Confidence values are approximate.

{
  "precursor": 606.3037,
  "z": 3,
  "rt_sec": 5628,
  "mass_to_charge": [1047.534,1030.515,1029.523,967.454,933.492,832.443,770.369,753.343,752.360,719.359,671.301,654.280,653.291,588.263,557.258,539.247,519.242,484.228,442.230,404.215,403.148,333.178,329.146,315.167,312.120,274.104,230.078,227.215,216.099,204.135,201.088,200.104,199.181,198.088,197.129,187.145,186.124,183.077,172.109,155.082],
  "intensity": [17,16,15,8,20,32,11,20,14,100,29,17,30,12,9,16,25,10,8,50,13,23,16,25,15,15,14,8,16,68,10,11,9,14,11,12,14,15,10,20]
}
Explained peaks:
y2 +GK	204.135
y3 +E	333.178
y4 +A	404.215
y5 +D	519.242
y7 +LS	719.359
y8 +L	832.443
y9 +T	933.492
y10 +N	1047.534
b2 +QA	200.104
b3 +E	329.146
b4 +L	442.230
b5 +D	557.258
b6 +N	671.301
b7 +V	770.369
y2-H2O	186.124
y3-H2O	315.167
y6-H2O	588.263
y10-H2O	1029.523
y10-NH3	1030.515
b2-NH3	183.077
b3-NH3	312.120
b5-H2O	539.247
b6-H2O	653.291
b6-NH3	654.280
b7-H2O	752.360
b7-NH3	753.343
b9-H2O	967.454
a2	172.109
int(NT-H2O)	198.088
int(AE)	201.088
int(NT)	216.099
int(DN)	230.078
int(SDA)	274.104
int(SDAE)	403.148
Putative peptide: QAELDNVNTLLSDAEGK
Posterior probability: 0.99
Precursor mass error: +2.3 ppm; Bonds covered: 13 of 16; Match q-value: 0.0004; Termini: one end was not made by the enzyme

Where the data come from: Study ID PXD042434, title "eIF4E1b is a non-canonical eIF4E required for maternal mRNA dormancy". In terms of species, the sample is from Danio rerio. For digestion, trypsin was used. MS/MS fragmentation: HCD.